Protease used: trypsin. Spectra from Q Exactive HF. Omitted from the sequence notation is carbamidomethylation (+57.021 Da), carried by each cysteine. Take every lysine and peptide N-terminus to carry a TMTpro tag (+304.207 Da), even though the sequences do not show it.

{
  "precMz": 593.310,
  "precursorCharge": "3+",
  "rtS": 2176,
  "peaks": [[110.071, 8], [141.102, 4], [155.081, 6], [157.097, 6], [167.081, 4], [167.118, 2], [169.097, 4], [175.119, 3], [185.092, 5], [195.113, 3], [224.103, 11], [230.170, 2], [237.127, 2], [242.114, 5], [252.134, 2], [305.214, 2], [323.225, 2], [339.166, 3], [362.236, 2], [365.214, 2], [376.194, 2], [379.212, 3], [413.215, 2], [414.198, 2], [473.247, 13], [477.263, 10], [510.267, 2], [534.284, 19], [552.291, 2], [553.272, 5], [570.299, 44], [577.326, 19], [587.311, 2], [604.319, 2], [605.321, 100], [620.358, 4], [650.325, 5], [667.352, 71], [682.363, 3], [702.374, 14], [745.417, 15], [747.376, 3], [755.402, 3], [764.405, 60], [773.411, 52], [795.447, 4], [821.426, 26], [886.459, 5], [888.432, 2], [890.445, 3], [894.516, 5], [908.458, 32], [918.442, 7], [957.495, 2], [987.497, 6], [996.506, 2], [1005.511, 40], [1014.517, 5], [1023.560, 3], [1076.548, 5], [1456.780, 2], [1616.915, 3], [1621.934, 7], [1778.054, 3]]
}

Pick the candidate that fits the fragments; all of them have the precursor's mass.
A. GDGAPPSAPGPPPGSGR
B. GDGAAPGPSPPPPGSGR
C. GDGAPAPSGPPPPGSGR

The answer is C. Ion matches (b and y): 16 for A, 15 for B and 19 for C.

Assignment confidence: 99%
Peak identities: int. AP-CO (141.102); int. GP (155.081); int. PS-CO (157.097); int. PS-H2O (167.081); int. PP-CO (167.118); int. AP (169.097); y1 (175.119); int. PS (185.092); int. PP (195.113); int. PSG-H2O (224.103); y5^2+ (237.127); int. PSG (242.114); int. GPP (252.134); intact tag (305.214); int. PSGP (339.166); b1 (362.236); y4 (376.194); y5 (473.247); b2 (477.263); b3 (534.284); y6-H2O (552.291); y6-NH3 (553.272); y6 (570.299); a4 (577.326); b4 (605.321); y7-NH3 (650.325); y7 (667.352); b5 (702.374); a6 (745.417); y8-NH3 (747.376); b6-H2O (755.402); y8 (764.405); b6 (773.411); y9 (821.426); y10-H2O (890.445); y10 (908.458); b8 (957.495); y11-H2O (987.497); b9-H2O (996.506); y11 (1005.511); b9 (1014.517); y12 (1076.548)